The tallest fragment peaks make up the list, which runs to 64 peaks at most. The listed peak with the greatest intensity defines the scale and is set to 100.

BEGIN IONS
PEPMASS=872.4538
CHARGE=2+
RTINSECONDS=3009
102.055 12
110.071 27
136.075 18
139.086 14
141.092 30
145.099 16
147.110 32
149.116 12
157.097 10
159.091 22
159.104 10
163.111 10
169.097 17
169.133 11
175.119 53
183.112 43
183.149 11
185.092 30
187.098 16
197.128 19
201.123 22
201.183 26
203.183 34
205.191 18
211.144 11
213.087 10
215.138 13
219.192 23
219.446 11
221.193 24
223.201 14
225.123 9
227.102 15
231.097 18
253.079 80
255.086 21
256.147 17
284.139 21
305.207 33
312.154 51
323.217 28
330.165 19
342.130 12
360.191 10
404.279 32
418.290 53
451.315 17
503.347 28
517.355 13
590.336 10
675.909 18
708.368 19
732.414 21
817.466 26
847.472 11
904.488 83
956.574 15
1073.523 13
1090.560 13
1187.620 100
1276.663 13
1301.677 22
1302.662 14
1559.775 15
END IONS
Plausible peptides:
  VTELNPWPVYIQER 99%
Mods: none | Explained intensity: 31% | Backbone bonds with an ion: 7 of 13
Identified fragments: immonium E = 102.055, immonium Y = 136.075, immonium W = 159.091, y1 = 175.119, b2-H2O = 183.112, b2 = 201.123, b3-H2O = 312.154, b3 = 330.165, internal-PVY = 360.191, y5 = 708.368, y7 = 904.488, y8 = 1090.560, y9 = 1187.620

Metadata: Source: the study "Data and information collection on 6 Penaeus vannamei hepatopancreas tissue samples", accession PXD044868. Organism: Penaeus vannamei. Experimental condition: material: hepatopancreas; treatment: white spot syndrome virus infection; time: 12 h post infection. The protein sample was treated with trypsin for digestion. Measurements were performed with Q Exactive HF as the instrument.